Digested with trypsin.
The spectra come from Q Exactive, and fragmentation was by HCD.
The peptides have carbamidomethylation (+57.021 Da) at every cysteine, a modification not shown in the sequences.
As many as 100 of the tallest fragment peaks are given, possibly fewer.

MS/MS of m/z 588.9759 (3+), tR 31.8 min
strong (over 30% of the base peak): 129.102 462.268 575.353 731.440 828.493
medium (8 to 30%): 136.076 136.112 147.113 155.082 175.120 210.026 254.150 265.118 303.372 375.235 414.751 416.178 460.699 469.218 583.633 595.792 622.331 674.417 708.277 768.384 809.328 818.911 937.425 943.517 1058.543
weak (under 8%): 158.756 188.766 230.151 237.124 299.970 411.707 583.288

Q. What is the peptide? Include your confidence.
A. KTYEGKDDPGVLSVTR 0.99

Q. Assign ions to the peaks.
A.
136.076: immonium Y
155.082: internal PG
175.120: y(1)
230.151: b(2)
237.124: internal TY-CO
254.150: internal PGV
265.118: internal TY
375.235: y(3)
411.707: b(7)^2
414.751: y(8)^2
416.178: internal GKDD
460.699: b(8)-NH3^2
462.268: y(4)
469.218: b(8)^2
575.353: y(5)
595.792: b(11)^2
622.331: y(12)^2
674.417: y(6)
731.440: y(7)
768.384: y(14)^2
818.911: y(15)^2
828.493: y(8)
937.425: b(8)
943.517: y(9)
1058.543: y(10)